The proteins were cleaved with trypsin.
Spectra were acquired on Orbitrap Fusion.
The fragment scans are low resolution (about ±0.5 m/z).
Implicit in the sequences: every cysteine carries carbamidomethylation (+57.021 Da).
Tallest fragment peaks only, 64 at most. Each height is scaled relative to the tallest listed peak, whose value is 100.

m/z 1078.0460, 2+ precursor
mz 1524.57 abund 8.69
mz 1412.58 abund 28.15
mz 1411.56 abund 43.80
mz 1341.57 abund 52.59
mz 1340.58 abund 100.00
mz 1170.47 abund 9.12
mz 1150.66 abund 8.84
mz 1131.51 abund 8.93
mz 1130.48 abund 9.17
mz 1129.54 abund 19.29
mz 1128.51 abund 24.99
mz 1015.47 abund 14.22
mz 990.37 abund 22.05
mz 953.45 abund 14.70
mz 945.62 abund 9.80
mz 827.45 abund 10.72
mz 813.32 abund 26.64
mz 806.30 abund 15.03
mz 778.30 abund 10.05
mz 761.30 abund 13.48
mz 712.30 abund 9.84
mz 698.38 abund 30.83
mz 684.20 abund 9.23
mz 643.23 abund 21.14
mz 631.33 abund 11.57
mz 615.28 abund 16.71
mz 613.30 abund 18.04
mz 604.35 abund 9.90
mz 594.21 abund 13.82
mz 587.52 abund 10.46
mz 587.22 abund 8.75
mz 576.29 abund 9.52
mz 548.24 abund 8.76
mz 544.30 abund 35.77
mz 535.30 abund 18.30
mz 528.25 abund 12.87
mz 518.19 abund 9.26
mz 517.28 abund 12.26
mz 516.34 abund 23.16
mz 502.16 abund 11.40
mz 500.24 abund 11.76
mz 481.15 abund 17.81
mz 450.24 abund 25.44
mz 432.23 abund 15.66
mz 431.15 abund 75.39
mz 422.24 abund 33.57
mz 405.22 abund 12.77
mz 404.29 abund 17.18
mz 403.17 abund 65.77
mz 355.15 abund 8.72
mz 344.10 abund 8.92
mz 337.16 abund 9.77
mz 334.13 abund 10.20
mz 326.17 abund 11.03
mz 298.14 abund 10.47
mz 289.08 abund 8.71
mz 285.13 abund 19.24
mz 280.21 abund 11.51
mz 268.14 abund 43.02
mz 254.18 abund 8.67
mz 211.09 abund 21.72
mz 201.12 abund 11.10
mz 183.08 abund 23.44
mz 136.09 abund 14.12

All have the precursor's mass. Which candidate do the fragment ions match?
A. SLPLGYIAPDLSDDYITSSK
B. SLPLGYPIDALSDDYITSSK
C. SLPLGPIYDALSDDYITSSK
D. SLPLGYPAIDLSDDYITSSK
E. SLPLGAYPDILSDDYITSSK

SLPLGYIAPDLSDDYITSSK (A). Matched b and y ions per candidate: 12 for A, 10 for B, 8 for C, 10 for D and 8 for E.

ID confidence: 99%
Annotation: 136.09 Imm-Y; 183.08 b2-18; 201.12 b2; 280.21 b3-18; 298.14 b3; 422.24 y4; 450.24 b5-18; 535.30 y5; 613.30 b6-18; 631.33 b6; 698.38 y6; 813.32 y7; 1015.47 y9; 1128.51 y10; 1129.54 y10 M+1; 1340.58 y12; 1341.57 y12 M+1; 1411.56 y13; 1412.58 y13 M+1; 1524.57 y14